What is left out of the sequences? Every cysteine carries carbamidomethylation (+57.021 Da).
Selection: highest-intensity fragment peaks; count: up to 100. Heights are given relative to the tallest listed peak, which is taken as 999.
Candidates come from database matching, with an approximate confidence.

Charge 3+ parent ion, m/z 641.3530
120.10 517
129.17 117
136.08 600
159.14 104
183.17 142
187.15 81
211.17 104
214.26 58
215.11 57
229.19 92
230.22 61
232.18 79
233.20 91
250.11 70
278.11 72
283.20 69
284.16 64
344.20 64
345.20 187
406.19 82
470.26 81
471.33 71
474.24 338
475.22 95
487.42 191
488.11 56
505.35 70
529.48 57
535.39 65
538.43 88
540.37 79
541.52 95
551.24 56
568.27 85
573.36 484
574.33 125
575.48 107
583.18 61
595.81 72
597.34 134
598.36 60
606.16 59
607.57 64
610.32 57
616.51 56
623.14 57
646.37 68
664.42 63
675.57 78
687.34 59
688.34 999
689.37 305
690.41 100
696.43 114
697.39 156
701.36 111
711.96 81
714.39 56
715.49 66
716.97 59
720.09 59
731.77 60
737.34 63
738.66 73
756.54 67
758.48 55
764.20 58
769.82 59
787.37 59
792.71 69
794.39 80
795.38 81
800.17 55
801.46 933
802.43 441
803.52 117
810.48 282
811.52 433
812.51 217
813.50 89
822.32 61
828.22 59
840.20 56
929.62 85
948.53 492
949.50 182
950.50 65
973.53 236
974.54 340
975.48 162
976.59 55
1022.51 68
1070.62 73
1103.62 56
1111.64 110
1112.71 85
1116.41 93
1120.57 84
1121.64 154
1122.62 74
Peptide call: KQ(deam)IVAGVNYFLDVELGR, 80% / KQIVAGVN(deam)YFLDVELGR, 10%
Protein match: Cystatin-C (CST3, P01034) | Position in protein: 80-96 | Species: Homo sapiens | Precursor neutral mass: 1921.037 Da
Interpreted peaks under the best match: Imm-F (120.10); Imm-Y (136.08); y2 (232.18); y3 (345.20); b8++ (406.19); b4 (470.26); y4 (474.24); y4 13C (475.22); y5 (573.36); y5 13C (574.33); y6 (688.34); y6 13C (689.37); b7 (697.39); y7 (801.46); y7 13C (802.43); b8 (811.52); b8 13C (812.51); y8 (948.53); y8 13C (949.50); b9 (974.54); b9 13C (975.48); b10-H2O (1103.62); y9 (1111.64); y9 13C (1112.71); b10 (1121.64); b10 13C (1122.62)

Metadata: Species sampled: Homo sapiens. Conditions of this sample: material: cerebrospinal fluid. Peptides were generated by digestion with trypsin. Measured on Orbitrap Fusion Lumos (HCD). Fragment tolerance: 0.5 m/z.